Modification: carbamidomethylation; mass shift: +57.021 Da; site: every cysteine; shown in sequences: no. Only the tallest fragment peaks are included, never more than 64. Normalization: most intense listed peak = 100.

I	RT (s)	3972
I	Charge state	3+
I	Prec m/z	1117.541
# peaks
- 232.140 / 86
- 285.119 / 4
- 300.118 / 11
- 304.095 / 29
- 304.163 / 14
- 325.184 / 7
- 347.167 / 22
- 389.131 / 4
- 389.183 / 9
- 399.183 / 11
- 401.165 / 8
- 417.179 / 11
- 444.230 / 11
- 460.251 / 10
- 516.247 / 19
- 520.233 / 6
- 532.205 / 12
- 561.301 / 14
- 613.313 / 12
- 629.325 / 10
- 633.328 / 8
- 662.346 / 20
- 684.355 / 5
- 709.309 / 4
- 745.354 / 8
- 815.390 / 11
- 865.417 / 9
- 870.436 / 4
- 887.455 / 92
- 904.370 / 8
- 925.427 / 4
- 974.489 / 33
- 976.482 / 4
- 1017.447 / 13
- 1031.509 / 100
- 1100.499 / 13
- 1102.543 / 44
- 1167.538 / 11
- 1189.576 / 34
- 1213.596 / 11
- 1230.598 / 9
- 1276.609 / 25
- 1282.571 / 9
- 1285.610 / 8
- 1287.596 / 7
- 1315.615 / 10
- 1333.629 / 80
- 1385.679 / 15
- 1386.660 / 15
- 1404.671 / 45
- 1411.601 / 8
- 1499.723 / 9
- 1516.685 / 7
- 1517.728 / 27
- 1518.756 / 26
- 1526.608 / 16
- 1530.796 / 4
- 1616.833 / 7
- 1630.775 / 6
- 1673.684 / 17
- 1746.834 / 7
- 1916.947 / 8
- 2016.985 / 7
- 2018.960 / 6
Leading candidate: unknown

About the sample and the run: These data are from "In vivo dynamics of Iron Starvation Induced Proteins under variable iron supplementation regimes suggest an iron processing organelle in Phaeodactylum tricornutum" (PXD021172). The sample comes from Phaeodactylum tricornutum. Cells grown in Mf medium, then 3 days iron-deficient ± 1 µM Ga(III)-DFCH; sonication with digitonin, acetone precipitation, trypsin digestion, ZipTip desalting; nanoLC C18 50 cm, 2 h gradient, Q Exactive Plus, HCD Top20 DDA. Sample conditions: material: cells. Peptides were produced with trypsin as the protease. The instrument in this experiment was Q Exactive Plus.